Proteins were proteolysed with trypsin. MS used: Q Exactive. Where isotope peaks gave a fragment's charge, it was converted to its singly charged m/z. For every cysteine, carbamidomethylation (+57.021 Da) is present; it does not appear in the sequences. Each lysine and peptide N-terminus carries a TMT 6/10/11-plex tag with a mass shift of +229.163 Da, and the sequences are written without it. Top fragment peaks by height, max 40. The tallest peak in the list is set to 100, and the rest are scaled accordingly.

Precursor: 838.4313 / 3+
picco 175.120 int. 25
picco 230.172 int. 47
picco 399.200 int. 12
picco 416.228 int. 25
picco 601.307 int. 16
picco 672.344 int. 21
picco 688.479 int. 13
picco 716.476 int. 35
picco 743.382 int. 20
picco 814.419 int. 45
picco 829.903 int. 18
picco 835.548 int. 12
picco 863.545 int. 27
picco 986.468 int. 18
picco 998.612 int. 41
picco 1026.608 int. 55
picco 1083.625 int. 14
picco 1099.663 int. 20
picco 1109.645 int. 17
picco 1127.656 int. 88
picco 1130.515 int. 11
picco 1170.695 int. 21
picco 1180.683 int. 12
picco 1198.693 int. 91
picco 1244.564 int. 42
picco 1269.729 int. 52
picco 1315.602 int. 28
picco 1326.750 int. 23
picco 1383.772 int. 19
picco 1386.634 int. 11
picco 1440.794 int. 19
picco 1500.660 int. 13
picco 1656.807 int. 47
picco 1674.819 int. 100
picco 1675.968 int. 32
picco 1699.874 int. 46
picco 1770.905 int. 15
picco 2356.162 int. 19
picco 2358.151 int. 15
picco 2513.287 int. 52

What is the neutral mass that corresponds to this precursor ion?
2512.272 Da, i.e. (m/z − 1.00728) × 3.

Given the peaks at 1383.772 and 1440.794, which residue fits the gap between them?
The separation is 57.022, consistent with glycine (G) at residue mass 57.021.

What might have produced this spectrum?
KEFYTAAGGGSGDAAAANPSGR
Reliability: 99%

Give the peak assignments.
b6 1198.693, b5 1127.656, b4 1026.608, precursor 2513.287, b7 1269.729, whole tag 230.172, b13 1699.874, y9 814.419, y15 1244.564, a4 998.612, b2 716.476, y16 1315.602, b3 863.545, y1 175.120, y4 416.228, b8 1326.750, y7 672.344, a6 1170.695, a5 1099.663, y8 743.382, b10 1440.794, b9 1383.772, y11 986.468, b5-H2O 1109.645, y6 601.307, b14 1770.905, a2 688.479, a3 835.548, y4-NH3 399.200, b6-H2O 1180.683, y13 1130.515, y17 1386.634

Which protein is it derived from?
Lipopolysaccharide export system protein LptA (lptA, Q0KEN2), residues 160 to 181.

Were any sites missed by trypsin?
It contains 1, located after K1.

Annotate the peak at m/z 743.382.
At m/z 743.382 the ion is y8, which denotes the last 8 residues (AAANPSGR), charge 1+.

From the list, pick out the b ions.
b2, b3, b4, b5, b6, b7, b8, b9, b10, b13 and b14.